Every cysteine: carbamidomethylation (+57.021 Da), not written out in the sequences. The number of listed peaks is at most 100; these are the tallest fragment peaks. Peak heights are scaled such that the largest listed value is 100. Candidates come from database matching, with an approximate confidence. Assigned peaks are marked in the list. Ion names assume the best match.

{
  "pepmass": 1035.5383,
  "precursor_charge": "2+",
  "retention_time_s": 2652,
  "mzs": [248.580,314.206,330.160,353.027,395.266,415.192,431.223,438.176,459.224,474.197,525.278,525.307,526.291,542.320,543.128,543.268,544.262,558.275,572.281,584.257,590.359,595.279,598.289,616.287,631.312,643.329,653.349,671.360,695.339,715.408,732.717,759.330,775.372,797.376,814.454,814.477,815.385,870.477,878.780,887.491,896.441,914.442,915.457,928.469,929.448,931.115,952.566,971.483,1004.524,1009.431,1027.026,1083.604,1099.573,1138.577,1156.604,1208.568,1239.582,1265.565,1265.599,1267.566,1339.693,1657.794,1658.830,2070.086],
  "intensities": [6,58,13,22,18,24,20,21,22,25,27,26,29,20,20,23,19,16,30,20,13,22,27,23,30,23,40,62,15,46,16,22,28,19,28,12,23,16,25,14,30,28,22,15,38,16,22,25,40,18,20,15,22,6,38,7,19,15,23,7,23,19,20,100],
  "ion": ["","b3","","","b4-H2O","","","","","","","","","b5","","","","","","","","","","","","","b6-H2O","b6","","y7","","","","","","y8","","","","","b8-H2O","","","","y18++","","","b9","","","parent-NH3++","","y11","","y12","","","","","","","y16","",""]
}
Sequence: LVTVEEGWGPMGVGAEIVAR, probability 90%
Formula: C92H148N24O28S; Theoretical neutral mass: 2069.0616 Da; Mass error: +0.2 ppm; Share of listed intensity explained: 29%; Backbone bonds with an ion: 9 of 19; Taxon: Caulobacter vibrioides; Neutral mass: 2069.062 Da; Order not fixed by the main ion series: L1-V2, G7-W8, P10-G12, G14-R20

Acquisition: The sample was taken from Caulobacter vibrioides NA1000. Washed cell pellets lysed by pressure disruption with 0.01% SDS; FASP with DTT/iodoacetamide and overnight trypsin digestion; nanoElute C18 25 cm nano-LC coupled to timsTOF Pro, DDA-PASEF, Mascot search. Sample details: strain: NA1000; material: whole cells. The proteins underwent trypsin digestion. What were the spectra measured on? timsTOF Pro.